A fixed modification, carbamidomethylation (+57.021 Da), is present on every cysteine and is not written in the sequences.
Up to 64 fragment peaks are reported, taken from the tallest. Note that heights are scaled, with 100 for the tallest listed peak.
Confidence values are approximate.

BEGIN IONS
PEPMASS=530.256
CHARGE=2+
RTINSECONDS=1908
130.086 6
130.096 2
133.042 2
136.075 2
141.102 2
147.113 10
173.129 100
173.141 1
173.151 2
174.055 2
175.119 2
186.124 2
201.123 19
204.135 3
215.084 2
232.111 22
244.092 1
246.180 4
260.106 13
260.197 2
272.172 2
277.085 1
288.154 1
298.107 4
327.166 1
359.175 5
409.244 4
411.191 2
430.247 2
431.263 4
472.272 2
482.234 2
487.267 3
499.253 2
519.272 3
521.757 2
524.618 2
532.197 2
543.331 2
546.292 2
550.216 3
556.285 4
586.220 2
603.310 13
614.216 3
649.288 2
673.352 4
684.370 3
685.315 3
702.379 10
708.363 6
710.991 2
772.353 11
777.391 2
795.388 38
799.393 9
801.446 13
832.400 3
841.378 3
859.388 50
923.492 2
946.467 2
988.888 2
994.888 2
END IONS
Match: SLSSEM[Oxidation]YVK
Confidence in the match: 99%
Modified residues: oxidation on M6
Molecular formula: C45H74N10O17S
Matched intensity: 58%
From protein: Coagulation factor V (F5, O88783)
Organism: Mus musculus
Neutral mass: 1058.497 Da
Peak annotations: 130.086 y1-NH3 | 136.075 immonium Y | 147.113 y1 | 173.129 a2 | 201.123 b2 | 246.180 y2 | 277.085 internal-EM[Oxidation] | 288.154 b3 | 409.244 y3 | 556.285 y4 | 685.315 y5 | 772.353 y6 | 795.388 y7-CH4SO | 841.378 y7-H2O | 859.388 y7
Apparently also in the isolation window: CVVVGDGAVGK/2 at m/z 530.78, with 204.135 y2 | 260.106 b2 | 359.175 b3 | 431.263 y5 | 603.310 y7 | 702.379 y8 | 801.446 y9

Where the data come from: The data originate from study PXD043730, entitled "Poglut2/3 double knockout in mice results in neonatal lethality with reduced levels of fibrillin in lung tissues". Species: Mus musculus. The enzyme used for digestion was trypsin. Recorded with HCD fragmentation (instrument: Q Exactive).